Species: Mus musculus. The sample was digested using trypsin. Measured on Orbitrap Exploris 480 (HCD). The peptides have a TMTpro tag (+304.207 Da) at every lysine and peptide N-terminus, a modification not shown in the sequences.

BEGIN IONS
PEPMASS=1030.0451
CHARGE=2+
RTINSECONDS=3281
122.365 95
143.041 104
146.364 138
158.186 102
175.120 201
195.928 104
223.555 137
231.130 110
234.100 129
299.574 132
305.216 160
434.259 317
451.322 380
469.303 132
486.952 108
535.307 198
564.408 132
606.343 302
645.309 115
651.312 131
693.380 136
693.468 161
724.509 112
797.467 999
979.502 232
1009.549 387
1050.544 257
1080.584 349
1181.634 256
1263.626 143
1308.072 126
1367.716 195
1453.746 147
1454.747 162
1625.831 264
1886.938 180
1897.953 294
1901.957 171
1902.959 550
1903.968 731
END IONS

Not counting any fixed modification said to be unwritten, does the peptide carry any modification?
No reportable modification.

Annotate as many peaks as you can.
mz,ion
175.120,y1 +R
797.467,y8
1009.549,y10 +PD
1080.584,y11 +A
1181.634,y12 +T
1453.746,y15 +SGQ
1625.831,y17 +TA
434.259,b1 +E
535.307,b2 +T
606.343,b3 +A
693.380,b4 +S
979.502,b7 +GQT
1050.544,b8 +A
305.216,whole tag
1454.747,y15 M+1

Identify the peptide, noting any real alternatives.
ETASGQTAPDVGQAAPVR
Posterior probability: 0.99
Other contenders: none in contention